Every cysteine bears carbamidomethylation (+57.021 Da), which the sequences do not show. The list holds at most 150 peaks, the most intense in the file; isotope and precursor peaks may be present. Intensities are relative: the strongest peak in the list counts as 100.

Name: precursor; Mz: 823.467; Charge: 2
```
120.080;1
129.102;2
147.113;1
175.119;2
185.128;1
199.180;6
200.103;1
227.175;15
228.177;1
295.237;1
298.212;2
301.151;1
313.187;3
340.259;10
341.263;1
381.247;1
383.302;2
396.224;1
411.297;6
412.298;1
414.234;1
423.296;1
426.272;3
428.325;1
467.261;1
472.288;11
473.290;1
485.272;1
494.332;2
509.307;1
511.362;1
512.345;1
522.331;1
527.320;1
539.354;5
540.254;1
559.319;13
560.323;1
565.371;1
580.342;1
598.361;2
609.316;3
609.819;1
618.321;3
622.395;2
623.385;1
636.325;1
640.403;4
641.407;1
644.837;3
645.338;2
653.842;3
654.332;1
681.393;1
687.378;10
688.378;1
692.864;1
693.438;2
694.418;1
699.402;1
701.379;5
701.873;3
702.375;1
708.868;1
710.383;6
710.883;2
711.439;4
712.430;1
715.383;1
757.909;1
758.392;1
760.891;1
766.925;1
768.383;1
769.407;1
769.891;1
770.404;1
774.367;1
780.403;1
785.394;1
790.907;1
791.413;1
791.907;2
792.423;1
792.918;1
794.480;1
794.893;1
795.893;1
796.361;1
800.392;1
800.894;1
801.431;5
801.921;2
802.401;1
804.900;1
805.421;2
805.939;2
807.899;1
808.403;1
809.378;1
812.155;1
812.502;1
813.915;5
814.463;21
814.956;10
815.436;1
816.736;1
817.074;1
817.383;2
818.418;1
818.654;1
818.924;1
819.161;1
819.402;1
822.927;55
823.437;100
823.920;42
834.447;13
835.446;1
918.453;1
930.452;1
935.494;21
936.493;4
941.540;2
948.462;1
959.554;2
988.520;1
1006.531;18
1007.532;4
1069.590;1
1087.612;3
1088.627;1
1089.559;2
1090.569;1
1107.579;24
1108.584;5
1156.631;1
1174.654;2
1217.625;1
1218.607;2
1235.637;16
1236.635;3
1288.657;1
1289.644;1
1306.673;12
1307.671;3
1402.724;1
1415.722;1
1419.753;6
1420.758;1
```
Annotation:
ion	m/z
y(1) +R	175.119
y(4) +PSL	472.288
y(5) +S	559.319
y(6) +Q	687.378
y(7) +F	834.447
y(8) +T	935.494
y(9) +A	1006.531
y(10) +T	1107.579
y(11) +Q	1235.637
y(11)(2+)	618.321
y(12) +A	1306.673
y(12)(2+)	653.842
y(13) +L	1419.753
y(13)(2+)	710.383
y(14)(2+) +L	766.925
b(2) +IL	227.175
b(3) +L	340.259
b(4) +A	411.297
b(5) +Q	539.354
b(6) +T	640.403
b(7) +A	711.439
b(9) +TF	959.554
b(10) +Q	1087.612
b(11) +S	1174.654
y(9)-18	988.520
y(10)-18	1089.559
y(11)-18	1217.625
y(11)-17	1218.607
y(11)-18(2+)	609.316
y(12)-18	1288.657
y(12)-17	1289.644
y(12)-18(2+)	644.837
y(13)-17	1402.724
y(13)-18(2+)	701.379
b(5)-17	522.331
b(6)-18	622.395
b(7)-17	694.418
b(8)-18	794.480
b(9)-18	941.540
b(11)-18	1156.631
a(2)	199.180
a(4)	383.302
a(5)	511.362
p-18(2+)	814.463
int. LA	185.128
int. AQ	200.103
int. LLA	298.212
int. AQT	301.151
int. LAQ	313.187
int. LAQT	414.234
int. LLAQ	426.272
imm F	120.080
b(2) 13C	228.177
b(3) 13C	341.263
b(4) 13C	412.298
y(4) 13C	473.290
y(5) 13C	560.323
y(11)-18(2+) 13C	609.819
b(6) 13C	641.407
y(12)-18(2+) 13C	645.338
y(6) 13C	688.378
y(13)(2+) 13C	710.883
y(7) 13C	835.446
y(8) 13C	936.493
y(9) 13C	1007.532
y(10)-18 13C	1090.569
y(10) 13C	1108.584
y(11) 13C	1236.635
y(12) 13C	1307.671
y(13) 13C	1420.758
What it could be:
#1 ILLAQTATFQSPSLR (confidence 99%)
PTMs: none | Elemental formula: C74H124N20O22 | Theoretical neutral mass: 1644.9199 Da | Intensity explained: 52% | Backbone bonds with an ion: 12 of 14 | Residues the ladder does not order: P12-L14

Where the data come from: Conditions of this sample: run type: standard. The technique used to fragment the peptides was HCD. The sample consists of synthetic peptides.